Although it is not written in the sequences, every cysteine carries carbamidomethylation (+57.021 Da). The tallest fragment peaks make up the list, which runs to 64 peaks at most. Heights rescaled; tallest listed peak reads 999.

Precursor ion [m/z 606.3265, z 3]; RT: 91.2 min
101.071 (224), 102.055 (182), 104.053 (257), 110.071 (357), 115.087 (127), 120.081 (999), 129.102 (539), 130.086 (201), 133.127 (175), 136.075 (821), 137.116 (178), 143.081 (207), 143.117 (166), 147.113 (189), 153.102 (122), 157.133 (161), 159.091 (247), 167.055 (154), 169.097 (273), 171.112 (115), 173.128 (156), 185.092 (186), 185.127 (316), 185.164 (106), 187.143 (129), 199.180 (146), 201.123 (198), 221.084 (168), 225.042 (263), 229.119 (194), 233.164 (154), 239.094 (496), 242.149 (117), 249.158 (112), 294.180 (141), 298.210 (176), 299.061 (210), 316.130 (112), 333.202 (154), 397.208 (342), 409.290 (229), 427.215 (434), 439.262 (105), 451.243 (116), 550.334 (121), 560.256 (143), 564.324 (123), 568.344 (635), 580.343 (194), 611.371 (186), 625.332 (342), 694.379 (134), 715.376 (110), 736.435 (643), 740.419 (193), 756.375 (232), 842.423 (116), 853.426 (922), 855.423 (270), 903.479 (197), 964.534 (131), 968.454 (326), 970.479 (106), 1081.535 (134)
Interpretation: AAKPSLPALDPMSMLFK
Probability correct: 99%
Modifications: none | Theoretical neutral mass: 1815.9627 Da | Mass error: -2.8 ppm | Share of listed intensity explained: 47%
Peak identities:
m/z 104.053: imm. M
m/z 115.087: a2
m/z 120.081: imm. F
m/z 129.102: y1-H2O
m/z 130.086: y1-NH3
m/z 143.081: b2
m/z 147.113: y1
m/z 294.180: y2
m/z 316.130: int. PMS
m/z 333.202: b7++
m/z 397.208: int. PALD
m/z 427.215: y7++
m/z 550.334: b6-H2O
m/z 560.256: int. PMSML
m/z 568.344: b6
m/z 625.332: y5
m/z 736.435: b8
m/z 756.375: y6
m/z 853.426: y7
m/z 964.534: b10
m/z 968.454: y8
m/z 1081.535: y9

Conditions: Taxonomy: Homo sapiens. Recorded for this sample: extract: whole proteome; method: triplex SILAC (light/medium/heavy), basic reversed-phase fractionation, Q Exactive; silac mix: light lenalidomide 1 uM, medium lenalidomide 10 uM, heavy DMSO; fraction: 07. Proteins were subjected to digestion with trypsin. The peptide ions were fragmented by HCD.